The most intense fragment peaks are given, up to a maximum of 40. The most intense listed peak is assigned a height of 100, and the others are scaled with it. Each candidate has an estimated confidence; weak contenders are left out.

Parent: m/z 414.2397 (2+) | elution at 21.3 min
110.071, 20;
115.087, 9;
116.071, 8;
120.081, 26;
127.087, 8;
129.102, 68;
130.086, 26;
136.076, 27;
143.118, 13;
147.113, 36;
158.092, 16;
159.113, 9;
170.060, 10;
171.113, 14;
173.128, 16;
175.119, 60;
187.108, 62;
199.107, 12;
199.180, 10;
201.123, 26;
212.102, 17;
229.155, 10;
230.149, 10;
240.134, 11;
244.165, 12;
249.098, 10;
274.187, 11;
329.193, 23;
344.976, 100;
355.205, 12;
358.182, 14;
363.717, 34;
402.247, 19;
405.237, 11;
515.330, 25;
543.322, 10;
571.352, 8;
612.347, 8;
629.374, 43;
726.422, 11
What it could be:
1) TPNIQVR, very high, 99%
Mods: none
Calculated mass: 826.4661 Da
Precursor mass error: -1.5 ppm
Bonds covered: 6 of 6
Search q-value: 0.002
Neutral mass: 826.465 Da
Peak labels:
* 175.119 = y1
* 274.187 = y2
* 402.247 = y3
* 515.330 = y4
* 629.374 = y5
* 726.422 = y6
* 363.717 = y6²⁺
* 199.107 = b2
* 158.092 = y1-NH3
* 612.347 = y5-NH3
* 355.205 = y6-NH3²⁺
* 171.113 = a2
* 405.237 = p-H2O²⁺

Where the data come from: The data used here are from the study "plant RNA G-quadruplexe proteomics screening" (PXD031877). Source species: Arabidopsis thaliana. The sample: material: 7-day-old seedling lysate. The protease used was trypsin. Mass spectrometer: Q Exactive HF-X.